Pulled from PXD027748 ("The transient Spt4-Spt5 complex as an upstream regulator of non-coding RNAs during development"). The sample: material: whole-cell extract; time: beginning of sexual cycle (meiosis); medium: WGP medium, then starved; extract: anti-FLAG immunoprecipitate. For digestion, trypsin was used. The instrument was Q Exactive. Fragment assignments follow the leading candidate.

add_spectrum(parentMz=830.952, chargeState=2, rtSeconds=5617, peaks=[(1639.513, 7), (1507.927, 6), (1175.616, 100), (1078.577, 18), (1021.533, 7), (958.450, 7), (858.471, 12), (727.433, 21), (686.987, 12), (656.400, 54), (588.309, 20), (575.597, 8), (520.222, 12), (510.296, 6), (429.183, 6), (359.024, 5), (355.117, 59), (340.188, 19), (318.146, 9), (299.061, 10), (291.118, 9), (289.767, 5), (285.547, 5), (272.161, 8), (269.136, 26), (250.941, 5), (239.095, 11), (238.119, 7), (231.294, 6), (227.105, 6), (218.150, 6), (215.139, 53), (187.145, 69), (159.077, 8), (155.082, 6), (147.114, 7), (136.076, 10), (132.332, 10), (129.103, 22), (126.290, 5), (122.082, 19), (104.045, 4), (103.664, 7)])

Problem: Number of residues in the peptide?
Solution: The peptide is 16 residues long.

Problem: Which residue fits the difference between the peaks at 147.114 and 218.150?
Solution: For a gap of 71.036, the match is alanine (A), with residue mass 71.037.

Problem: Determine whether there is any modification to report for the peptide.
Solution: No, none to report.

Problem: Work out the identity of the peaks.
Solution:
- 129.103: y1-18
- 136.076: imm(Y)
- 147.114: y1
- 155.082: internal PG
- 159.077: internal GT
- 187.145: a2
- 215.139: b2
- 218.150: y2
- 227.105: internal PE
- 272.161: internal LGT
- 318.146: internal PGY
- 340.188: internal PEI
- 429.183: internal MAPE
- 510.296: internal PEIVA
- 520.222: internal PGYMA
- 588.309: y11(2+)
- 656.400: y6
- 727.433: y7
- 858.471: y8
- 1021.533: y9
- 1078.577: y10
- 1175.616: y11

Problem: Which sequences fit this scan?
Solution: TILGTPGYMAPEIVAK, 0.99